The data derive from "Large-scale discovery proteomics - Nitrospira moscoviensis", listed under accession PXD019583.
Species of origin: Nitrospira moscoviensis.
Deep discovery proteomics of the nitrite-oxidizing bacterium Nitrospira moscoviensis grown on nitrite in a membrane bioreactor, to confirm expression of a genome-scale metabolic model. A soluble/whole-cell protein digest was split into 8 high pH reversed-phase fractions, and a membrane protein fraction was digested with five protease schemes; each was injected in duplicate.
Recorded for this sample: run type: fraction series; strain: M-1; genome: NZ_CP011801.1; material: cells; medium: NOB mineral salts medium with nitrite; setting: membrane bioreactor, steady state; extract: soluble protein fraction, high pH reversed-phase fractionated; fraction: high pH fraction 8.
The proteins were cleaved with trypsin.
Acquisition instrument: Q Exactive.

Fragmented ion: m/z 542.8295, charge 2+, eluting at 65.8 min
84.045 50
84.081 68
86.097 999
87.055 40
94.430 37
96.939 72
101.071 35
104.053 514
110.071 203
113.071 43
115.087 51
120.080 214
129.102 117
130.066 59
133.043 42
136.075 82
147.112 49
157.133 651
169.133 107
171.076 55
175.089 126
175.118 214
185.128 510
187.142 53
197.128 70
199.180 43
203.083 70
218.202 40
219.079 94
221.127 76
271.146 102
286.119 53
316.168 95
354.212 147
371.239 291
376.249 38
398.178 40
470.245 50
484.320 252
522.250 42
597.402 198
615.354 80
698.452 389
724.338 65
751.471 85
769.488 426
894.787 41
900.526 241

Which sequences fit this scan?
ALMATLLPVR
Probability correct: 0.99

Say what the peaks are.
86.097 (imm. L/I), 104.053 (imm. M), 157.133 (a2), 169.133 (internal PV-CO), 175.089 (internal MA-CO), 175.118 (y1), 185.128 (b2), 197.128 (internal PV), 203.083 (internal MA), 316.168 (b3), 354.212 (y3-NH3), 371.239 (y3), 470.245 (b5-H2O), 484.320 (y4), 597.402 (y5), 698.452 (y6), 751.471 (y7-H2O), 769.488 (y7), 900.526 (y8)

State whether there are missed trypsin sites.
Zero.